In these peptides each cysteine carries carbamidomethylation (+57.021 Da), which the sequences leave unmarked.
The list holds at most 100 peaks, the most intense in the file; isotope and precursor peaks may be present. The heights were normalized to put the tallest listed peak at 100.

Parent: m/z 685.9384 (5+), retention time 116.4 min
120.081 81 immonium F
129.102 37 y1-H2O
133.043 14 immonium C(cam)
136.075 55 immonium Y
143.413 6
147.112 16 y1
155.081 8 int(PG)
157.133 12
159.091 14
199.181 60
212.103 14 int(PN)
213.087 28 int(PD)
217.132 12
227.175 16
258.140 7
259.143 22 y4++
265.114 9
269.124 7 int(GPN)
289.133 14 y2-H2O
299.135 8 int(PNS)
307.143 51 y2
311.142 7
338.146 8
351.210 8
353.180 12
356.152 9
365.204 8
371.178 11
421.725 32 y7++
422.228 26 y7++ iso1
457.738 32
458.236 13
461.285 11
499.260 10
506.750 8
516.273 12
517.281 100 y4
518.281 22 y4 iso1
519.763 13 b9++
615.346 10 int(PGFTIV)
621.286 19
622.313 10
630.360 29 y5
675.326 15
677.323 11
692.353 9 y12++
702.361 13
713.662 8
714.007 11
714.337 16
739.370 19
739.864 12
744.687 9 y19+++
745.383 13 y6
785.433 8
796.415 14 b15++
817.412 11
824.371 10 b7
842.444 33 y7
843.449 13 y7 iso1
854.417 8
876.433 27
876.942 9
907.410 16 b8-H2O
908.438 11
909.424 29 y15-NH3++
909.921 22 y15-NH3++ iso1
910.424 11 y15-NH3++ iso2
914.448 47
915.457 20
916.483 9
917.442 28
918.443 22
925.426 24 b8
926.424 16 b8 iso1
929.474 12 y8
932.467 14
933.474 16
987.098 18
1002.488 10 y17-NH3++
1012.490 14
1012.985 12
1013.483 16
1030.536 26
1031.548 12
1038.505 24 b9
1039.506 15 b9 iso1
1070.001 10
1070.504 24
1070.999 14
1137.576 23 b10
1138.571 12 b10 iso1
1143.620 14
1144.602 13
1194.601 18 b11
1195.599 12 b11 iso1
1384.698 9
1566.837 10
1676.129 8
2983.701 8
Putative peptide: FSCKPGFTIVGPNSVQCYHFGLSPDLPICK (0.90)
Mods: only the fixed ones
Molecular formula: C155H233N39O43S3
Monoisotopic mass: 3424.6407 Da
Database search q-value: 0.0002
Source protein: Complement factor H (CFH, P08603)
Residues: 595-624

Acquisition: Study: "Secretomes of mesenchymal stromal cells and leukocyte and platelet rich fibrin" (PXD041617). Species: Homo sapiens. Sample conditions: material: L-PRF conditioned medium; extract: conditioned medium, 3 kDa ultrafiltration. Protease for the digest: trypsin. Mass spectrometer LTQ Orbitrap Elite, fragmentation HCD.